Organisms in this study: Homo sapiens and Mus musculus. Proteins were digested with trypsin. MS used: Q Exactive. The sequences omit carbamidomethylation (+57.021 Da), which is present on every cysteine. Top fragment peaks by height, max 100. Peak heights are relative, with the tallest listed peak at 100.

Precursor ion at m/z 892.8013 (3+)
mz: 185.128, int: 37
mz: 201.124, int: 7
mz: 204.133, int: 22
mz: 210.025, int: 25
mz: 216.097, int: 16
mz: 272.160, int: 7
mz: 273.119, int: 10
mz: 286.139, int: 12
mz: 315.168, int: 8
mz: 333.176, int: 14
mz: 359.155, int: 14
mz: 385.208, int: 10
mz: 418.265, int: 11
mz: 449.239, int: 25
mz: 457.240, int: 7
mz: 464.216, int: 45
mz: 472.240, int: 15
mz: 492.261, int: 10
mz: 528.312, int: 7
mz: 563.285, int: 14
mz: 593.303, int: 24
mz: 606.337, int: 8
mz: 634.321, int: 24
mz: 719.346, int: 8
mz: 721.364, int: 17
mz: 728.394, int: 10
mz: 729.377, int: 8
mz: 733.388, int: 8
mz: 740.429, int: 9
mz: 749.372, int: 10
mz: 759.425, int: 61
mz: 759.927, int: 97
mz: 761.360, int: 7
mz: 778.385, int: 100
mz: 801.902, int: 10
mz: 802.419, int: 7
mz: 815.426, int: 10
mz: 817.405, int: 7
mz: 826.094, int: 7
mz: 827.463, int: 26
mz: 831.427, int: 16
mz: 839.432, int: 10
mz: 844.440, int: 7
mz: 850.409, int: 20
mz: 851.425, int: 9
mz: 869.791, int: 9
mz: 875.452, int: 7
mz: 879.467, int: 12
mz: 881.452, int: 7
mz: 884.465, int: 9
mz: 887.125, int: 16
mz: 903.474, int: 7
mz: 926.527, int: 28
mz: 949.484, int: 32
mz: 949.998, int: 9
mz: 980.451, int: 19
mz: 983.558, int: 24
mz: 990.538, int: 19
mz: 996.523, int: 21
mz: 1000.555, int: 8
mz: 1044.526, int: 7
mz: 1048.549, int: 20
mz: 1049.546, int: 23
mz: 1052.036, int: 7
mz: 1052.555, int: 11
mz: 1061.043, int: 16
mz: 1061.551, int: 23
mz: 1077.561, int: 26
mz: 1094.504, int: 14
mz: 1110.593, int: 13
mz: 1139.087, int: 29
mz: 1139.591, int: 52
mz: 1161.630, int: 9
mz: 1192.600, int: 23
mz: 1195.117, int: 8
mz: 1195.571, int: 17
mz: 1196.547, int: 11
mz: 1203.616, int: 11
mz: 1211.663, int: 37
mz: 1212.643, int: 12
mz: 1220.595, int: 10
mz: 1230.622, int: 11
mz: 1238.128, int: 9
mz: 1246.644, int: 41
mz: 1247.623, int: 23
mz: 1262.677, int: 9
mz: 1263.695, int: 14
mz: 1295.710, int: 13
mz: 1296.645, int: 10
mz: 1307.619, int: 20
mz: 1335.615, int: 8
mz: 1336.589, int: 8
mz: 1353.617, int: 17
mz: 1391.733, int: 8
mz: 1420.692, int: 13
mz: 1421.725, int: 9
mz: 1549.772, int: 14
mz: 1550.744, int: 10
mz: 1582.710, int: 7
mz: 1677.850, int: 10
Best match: ALSQGVESVKKEIDDSVLGQTGPYR (0.99)
Modifications: none
Monoisotopic mass: 2675.3766 Da
Error: +2.0 ppm
Explained intensity: 38%
Bonds covered: 18 of 24
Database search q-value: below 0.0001
Protein: Mitochondrial import inner membrane translocase subunit TIM44 (TIMM44, O43615)
Organism: Homo sapiens
Observed mass: 2675.382 Da
Order not shown by the fragments: A1-L2, S8-V9, V17-L18, G22-R25
Ions assigned:
185.128: b2
272.160: b3
273.119: internal SQG
286.139: internal GVE
457.240: b5
492.261: y4
593.303: y5
721.364: y6
761.360: y7-NH3
778.385: y7
802.419: y22^3+
831.427: y23^3+
839.432: y15^2+
884.465: b17-H2O^2+
887.125: p-NH3^3+
903.474: y16^2+
949.998: b18^2+
990.538: y9
996.523: y18^2+
1052.036: y19-H2O^2+
1061.043: y19^2+
1061.551: y19^2+ 13C
1077.561: y10
1110.593: y20^2+
1139.087: y21^2+
1139.591: y21^2+ 13C
1192.600: y11
1238.128: y23-NH3^2+
1246.644: y23^2+
1307.619: y12
1420.692: y13
1549.772: y14
1677.850: y15